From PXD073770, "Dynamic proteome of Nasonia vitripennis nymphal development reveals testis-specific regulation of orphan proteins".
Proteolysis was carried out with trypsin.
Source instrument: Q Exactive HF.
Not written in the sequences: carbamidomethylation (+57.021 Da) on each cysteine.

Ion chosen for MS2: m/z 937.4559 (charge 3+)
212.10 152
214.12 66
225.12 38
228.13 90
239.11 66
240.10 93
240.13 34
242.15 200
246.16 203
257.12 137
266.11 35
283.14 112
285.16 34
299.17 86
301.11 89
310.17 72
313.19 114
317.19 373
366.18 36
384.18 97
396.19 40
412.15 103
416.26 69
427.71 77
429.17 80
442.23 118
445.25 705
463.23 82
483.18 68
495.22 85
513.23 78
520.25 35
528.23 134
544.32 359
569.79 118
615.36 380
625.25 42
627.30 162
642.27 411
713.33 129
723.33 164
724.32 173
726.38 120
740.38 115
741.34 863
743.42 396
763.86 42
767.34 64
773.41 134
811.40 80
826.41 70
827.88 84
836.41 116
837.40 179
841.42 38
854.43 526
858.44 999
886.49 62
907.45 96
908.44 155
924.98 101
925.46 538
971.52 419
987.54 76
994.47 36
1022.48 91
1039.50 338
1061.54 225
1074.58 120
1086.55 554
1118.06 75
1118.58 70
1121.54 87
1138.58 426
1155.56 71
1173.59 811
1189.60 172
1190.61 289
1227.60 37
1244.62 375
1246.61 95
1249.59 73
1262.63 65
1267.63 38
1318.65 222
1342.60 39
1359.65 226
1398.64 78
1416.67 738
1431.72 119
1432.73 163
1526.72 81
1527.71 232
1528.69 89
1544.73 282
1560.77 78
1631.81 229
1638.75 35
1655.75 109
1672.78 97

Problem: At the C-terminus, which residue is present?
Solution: Arginine, R.

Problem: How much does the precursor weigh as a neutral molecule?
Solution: Computed: 2809.346 Da. Method: (m/z − 1.00728) × 3.

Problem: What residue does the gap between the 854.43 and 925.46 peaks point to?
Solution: The match is alanine (A): gap 71.03, residue mass 71.04.

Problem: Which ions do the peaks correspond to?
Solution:
- 246.16: y2
- 317.19: y3
- 445.25: y4
- 544.32: y5
- 615.36: y6
- 743.42: y7
- 858.44: y8
- 971.52: y9
- 1086.55: y10
- 1173.59: y11
- 1244.62: y12
- 1359.65: y13
- 1416.67: y14
- 1544.73: y15
- 1672.78: y16
- 212.10: b2
- 283.14: b3
- 384.18: b4
- 513.23: b5
- 642.27: b6
- 741.34: b7
- 854.43: b8
- 925.46: b9
- 1039.50: b10
- 1138.58: b11
- 841.42: y8-NH3
- 1227.60: y12-NH3
- 1526.72: y15-H2O
- 1527.71: y15-NH3
- 763.86: y15-H2O++
- 1655.75: y16-NH3
- 827.88: y16-H2O++
- 266.11: b3-NH3
- 366.18: b4-H2O
- 495.22: b5-H2O
- 625.25: b6-NH3
- 723.33: b7-H2O
- 724.32: b7-NH3
- 836.41: b8-H2O
- 837.40: b8-NH3
- 907.45: b9-H2O
- 908.44: b9-NH3
- 1022.48: b10-NH3
- 1121.54: b11-NH3
- 214.12: internal NV
- 228.13: internal VQ
- 257.12: internal QQ
- 285.16: internal ANV
- 299.17: internal IAN
- 301.11: internal QGD
- 429.17: internal QQGD
- 528.23: internal PATEE
- 627.30: internal PATEEV

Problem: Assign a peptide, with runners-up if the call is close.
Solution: NPATEEVIANVQQGDASDIDQAVQAAR, firm

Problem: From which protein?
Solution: Aldehyde dehydrogenase domain-containing protein (A0A7M7Q608), residues 53 to 79.

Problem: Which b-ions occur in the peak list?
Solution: b2, b3, b4, b5, b6, b7, b8, b9, b10 and b11.